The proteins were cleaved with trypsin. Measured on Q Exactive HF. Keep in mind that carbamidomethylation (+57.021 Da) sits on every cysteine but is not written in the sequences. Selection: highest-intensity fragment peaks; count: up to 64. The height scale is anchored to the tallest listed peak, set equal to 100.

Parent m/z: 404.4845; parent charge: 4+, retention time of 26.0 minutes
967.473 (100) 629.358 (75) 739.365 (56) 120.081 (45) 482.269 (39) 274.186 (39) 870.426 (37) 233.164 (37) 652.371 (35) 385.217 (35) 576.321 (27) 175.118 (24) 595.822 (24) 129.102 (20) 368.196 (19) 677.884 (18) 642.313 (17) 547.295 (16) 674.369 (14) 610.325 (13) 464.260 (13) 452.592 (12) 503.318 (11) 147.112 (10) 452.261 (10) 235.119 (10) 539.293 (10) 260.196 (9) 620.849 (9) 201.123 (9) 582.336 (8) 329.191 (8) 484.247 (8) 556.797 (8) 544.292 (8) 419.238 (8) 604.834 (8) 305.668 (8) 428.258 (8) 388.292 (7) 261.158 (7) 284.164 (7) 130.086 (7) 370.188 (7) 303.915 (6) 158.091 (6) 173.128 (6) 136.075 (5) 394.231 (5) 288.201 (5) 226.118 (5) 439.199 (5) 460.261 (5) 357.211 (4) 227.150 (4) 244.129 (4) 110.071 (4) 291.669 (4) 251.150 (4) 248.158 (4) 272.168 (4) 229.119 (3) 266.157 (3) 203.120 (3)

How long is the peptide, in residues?
A total of 13 residues.

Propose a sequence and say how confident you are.
IFPNRIEELDKLK (confidence 0.99)

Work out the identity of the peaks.
120.081 Imm-F | 129.102 y1-H2O | 130.086 y1-NH3 | 147.112 y1 | 233.164 a2 | 260.196 y2 | 261.158 b2 | 357.211 internal LDK | 388.292 y3 | 452.261 y11+++ | 452.592 y11+++ 13C | 503.318 y4 | 610.325 internal PNRIE | 620.849 y10-NH3++ | 629.358 y10++ | 677.884 y11++ | 739.365 internal PNRIEE

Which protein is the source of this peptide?
Uncharacterized protein (PPAR00522_LOCUS13675, A0A7S0YIY4, Polytomella parva), residues 62 to 74.

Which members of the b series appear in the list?
b2.

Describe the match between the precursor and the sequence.
From the calculated m/z, 404.4858, an error of -3.2 ppm follows.